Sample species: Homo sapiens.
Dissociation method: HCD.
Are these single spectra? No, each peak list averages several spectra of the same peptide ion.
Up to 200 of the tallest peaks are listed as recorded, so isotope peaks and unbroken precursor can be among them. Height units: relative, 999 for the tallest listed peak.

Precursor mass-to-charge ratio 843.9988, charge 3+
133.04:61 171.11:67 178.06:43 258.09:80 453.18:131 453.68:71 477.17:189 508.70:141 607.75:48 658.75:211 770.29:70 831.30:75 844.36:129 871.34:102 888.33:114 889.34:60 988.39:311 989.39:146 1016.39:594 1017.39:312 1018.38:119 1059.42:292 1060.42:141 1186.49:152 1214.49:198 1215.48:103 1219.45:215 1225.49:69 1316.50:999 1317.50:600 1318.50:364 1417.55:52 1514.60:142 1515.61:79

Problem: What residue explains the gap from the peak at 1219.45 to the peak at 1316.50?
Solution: Here the gap is 97.05, a match for proline (P) with its residue mass of 97.05.

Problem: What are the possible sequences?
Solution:
1) C[Carbamidomethyl]C[Carbamidomethyl]RPPC[Carbamidomethyl]GQPTPC[Carbamidomethyl]STTC[Carbamidomethyl]RTSSC[Carbamidomethyl] [near certain, 99%]

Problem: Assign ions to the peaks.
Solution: y6 770.29 | y7 871.34 | y9 1059.42 | y10 1219.45 | y11 1316.50 | y11 2+ 658.75 | y12 1417.55 | y13 1514.60 | b3 477.17 | b6 831.30 | b7 888.33 | b8 1016.39 | b8 2+ 508.70 | b10 1214.49 | b10 2+ 607.75 | a1 133.04 | a8 988.39 | a10 1186.49 | PC[Carbamidomethyl] internal 258.09 | b7 13C 889.34 | a8 13C 989.39 | b8 13C 1017.39 | b8 13C2 1018.38 | y9 13C 1060.42 | b10 13C 1215.48 | y11 13C 1317.50 | y11 13C2 1318.50 | y13 13C 1515.61